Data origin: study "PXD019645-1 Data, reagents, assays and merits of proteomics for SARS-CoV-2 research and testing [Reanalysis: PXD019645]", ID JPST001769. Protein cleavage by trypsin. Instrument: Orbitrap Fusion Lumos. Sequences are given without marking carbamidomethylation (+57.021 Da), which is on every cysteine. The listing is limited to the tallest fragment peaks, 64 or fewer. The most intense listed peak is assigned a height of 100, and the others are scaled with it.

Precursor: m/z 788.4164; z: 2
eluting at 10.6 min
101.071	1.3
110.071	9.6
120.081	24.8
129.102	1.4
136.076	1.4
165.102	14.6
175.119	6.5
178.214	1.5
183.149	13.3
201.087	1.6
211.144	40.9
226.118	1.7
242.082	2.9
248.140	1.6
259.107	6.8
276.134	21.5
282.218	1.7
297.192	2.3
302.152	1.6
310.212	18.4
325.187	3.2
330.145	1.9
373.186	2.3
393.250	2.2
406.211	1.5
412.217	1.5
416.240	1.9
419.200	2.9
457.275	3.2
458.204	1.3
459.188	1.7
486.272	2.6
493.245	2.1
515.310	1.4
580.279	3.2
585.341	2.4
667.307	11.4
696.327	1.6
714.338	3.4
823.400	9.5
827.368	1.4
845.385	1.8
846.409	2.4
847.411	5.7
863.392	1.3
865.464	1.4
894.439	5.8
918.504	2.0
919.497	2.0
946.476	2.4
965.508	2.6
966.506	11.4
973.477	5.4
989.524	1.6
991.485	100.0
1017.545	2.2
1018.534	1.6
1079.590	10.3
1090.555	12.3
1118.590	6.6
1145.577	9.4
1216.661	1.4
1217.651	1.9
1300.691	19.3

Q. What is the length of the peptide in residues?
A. It has 15 residues.

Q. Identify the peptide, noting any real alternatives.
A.
1. FQPLVPAGVSSSQMK, firm

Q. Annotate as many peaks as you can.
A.
101.071 Q immonium
120.081 F immonium
129.102 y1-H2O
183.149 internal-PL-CO
211.144 internal-PL
226.118 internal-QP
248.140 a2
259.107 b2-NH3
276.134 b2
310.212 internal-PLV
325.187 internal-VPAG
373.186 b3
406.211 y3
412.217 internal-PAGVS
486.272 b4
493.245 y4
580.279 y5
585.341 b5
667.307 y6
823.400 y8
894.439 y9
973.477 y10-H2O
991.485 y10
1090.555 y11
1300.691 y13

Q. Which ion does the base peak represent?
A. The peak at m/z 991.485 comes from y10, that is, the last 10 residues (PAGVSSSQMK), charge 1+.

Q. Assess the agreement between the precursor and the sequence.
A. Compared with the calculated m/z (788.4136), the error amounts to +3.5 ppm.

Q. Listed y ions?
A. y3, y4, y5, y6, y8, y9, y10, y11 and y13.